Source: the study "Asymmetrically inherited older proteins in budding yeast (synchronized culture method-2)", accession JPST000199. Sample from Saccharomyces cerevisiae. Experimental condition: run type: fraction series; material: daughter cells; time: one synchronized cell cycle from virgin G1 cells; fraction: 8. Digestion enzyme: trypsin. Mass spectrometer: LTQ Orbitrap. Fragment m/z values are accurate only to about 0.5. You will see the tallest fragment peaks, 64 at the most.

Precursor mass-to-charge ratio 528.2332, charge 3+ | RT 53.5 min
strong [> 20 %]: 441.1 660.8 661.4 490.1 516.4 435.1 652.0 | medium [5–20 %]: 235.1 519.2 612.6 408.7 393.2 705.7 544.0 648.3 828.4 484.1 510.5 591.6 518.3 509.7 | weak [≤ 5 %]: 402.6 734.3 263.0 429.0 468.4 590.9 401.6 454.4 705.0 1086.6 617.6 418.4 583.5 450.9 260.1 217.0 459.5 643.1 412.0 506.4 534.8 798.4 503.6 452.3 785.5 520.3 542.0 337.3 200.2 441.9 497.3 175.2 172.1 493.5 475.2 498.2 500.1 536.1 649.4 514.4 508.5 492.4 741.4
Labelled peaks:
* 418.4 = y3
* 519.2 = y4
* 260.1 = y4 2+
* 648.3 = y5
* 393.2 = y6 2+
* 450.9 = y7 2+
* 1086.6 = y8
* 544.0 = y8 2+
* 612.6 = y9 2+
* 408.7 = y9 3+
* 660.8 = y10 2+
* 441.1 = y10 3+
* 734.3 = y11 2+
* 490.1 = y11 3+
* 263.0 = b2
* 798.4 = b6
* 468.4 = b7 2+
* 583.5 = b9 2+
* 705.0 = b11 2+
* 652.0 = y10-H2O 2+
* 435.1 = y10-H2O 3+
* 235.1 = a2
* 520.3 = y4 isotope
* 649.4 = y5 isotope
Proposed sequence: DFPHWDHETWGR, near certain
PTMs: none
Molecular formula: C73H91N21O20
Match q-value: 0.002
Organism: Saccharomyces cerevisiae
Measured neutral mass: 1581.678 Da